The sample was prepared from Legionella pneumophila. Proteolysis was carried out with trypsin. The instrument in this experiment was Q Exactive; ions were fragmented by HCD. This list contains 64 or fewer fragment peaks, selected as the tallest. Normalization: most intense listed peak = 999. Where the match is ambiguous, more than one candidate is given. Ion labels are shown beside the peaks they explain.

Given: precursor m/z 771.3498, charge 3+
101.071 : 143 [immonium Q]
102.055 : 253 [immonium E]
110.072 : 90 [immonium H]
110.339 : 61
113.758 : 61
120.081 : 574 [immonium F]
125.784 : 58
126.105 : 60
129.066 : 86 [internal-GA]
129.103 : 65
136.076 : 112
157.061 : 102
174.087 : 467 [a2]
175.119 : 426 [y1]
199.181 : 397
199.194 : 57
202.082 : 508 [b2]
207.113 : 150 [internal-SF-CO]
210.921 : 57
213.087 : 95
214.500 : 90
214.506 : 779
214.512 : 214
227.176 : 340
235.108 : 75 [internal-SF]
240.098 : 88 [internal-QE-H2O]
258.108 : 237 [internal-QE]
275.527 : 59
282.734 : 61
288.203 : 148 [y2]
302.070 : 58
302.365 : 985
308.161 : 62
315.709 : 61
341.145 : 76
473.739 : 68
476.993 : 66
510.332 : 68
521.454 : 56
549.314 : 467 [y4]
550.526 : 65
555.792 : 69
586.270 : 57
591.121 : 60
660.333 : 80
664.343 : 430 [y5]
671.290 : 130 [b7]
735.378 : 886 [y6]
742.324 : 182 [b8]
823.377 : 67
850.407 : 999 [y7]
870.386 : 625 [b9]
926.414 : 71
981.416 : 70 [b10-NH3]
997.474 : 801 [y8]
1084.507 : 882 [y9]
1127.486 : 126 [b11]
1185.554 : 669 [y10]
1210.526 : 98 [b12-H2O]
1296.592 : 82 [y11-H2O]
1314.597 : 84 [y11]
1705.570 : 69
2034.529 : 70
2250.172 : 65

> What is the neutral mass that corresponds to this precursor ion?
The expression (m/z − 1.00728) × 3 evaluates to 2311.028 Da.

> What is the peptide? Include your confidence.
1. NSGGAHFAQQETSFDADNFLR: 0.99

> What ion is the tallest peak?
m/z 850.407 is y7: the last 7 residues (DADNFLR), charge 1+.